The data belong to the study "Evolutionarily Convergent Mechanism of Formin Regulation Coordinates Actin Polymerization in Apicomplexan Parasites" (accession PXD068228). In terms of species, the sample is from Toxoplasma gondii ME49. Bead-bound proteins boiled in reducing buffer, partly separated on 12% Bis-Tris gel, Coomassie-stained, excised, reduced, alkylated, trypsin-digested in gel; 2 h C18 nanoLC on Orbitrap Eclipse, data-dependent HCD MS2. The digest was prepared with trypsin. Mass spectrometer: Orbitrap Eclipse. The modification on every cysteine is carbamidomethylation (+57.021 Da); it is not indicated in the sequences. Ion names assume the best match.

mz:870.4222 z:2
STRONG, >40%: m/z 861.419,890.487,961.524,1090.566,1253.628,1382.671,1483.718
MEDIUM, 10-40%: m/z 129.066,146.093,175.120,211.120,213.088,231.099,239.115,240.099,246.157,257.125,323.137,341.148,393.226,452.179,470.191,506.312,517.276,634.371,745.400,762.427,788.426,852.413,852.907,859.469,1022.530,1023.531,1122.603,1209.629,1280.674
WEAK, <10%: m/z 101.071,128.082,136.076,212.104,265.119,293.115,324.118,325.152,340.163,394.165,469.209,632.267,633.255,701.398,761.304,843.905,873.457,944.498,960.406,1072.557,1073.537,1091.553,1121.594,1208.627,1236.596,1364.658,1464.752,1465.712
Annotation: 175.120 y_1+, 246.157 y_2+, 393.226 y_3+, 506.312 y_4+, 634.371 y_5+, 762.427 y_6+, 890.487 y_7+, 961.524 y_8+, 1090.566 y_9+, 1253.628 y_10+, 1382.671 y_11+, 1483.718 y_12+, 257.125 b_2+, 745.400 y_6-NH3+, 873.457 y_7-NH3+, 944.498 y_8-NH3+, 1072.557 y_9-H2O+, 1073.537 y_9-NH3+, 1236.596 y_10-NH3+, 1364.658 y_11-H2O+, 1465.712 y_12-H2O+, 239.115 b_2-H2O+, 240.099 b_2-NH3+, 340.163 b_3-H2O+, 341.148 b_3-NH3+, 469.209 b_4-H2O+, 470.191 b_4-NH3+, 632.267 b_5-H2O+, 633.255 b_5-NH3+, 960.406 b_8-H2O+, 101.071 a_1+, 861.419 prec-H2O++, 213.088 internal-TE-H2O, 231.099 internal-TE, 265.119 internal-EY-CO, 293.115 internal-EY, 394.165 internal-TEY, 517.276 internal-QQLF, 136.076 imm. Y
Top hit: QQTEYEAQQQLFAR [99%]
Modified residues: none; Molecular formula: C75H114N22O26; Mass error: +1.4 ppm; Intensity explained: 74%; Backbone bonds with an ion: 12 of 13; Source protein: Alveolin domain containing intermediate filament IMC14 (ALV9, A0A125YGR4); Protein's organism: Toxoplasma gondii; Precursor neutral mass: 1738.830 Da